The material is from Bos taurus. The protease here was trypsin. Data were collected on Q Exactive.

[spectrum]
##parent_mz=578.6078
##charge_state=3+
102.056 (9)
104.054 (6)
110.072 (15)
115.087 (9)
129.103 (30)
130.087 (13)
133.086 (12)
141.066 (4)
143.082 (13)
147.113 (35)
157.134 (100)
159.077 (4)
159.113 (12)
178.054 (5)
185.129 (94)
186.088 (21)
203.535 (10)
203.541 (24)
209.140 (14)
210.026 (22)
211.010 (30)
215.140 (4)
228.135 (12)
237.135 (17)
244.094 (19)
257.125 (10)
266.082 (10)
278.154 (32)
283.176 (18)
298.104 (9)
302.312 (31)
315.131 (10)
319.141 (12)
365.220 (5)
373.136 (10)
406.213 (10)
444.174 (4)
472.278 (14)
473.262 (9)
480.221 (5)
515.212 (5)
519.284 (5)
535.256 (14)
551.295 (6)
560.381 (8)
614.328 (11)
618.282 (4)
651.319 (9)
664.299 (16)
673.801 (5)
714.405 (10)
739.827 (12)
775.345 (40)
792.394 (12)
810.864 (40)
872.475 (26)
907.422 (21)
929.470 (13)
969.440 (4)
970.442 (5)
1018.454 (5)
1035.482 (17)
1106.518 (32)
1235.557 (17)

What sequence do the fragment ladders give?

The precursor is at m/z 578.6078, its charge is 3+, and its neutral mass is 1732.802 Da.

y series, read from the C-terminus, starting from water plus a proton (19.018):
y1 147.113: +128.095 = K
y2 278.154: +131.041 = M
y3 406.213: +128.059 = Q
y4 535.256: +129.043 = E
y5 664.299: +129.043 = E
y6 792.394: +128.095 = K
y7 907.422: +115.028 = D
y8 1035.482: +128.060 = Q
y9 1106.518: +71.036 = A
y10 1235.557: +129.039 = E
From the final y ion to the whole peptide (MH+): 498.25 = a gap that this step does not resolve

Partial sequence: [gap 498.25]EAQDKEEQMK.

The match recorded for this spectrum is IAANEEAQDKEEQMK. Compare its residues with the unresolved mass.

Gap 498.25 -> IAANE (498.244)
Calculated mass 1732.794 Da; observed 1732.802 Da.

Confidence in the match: confident, 99%
Identified fragments: 102.056 (immonium E), 104.054 (immonium M), 115.087 (internal AA-CO), 129.103 (y1-H2O), 130.087 (y1-NH3), 143.082 (internal AA), 147.113 (y1), 157.134 (a2), 185.129 (b2), 186.088 (internal AN), 244.094 (internal NE), 257.125 (internal AAN), 278.154 (y2), 315.131 (internal ANE), 373.136 (internal NEE), 406.213 (y3), 444.174 (internal ANEE), 535.256 (y4), 618.282 (y10^2+), 664.299 (y5), 673.801 (y11-H2O^2+), 739.827 (y12^2+), 775.345 (y13^2+), 792.394 (y6), 810.864 (y14^2+), 907.422 (y7), 1018.454 (y8-NH3), 1035.482 (y8), 1106.518 (y9), 1235.557 (y10)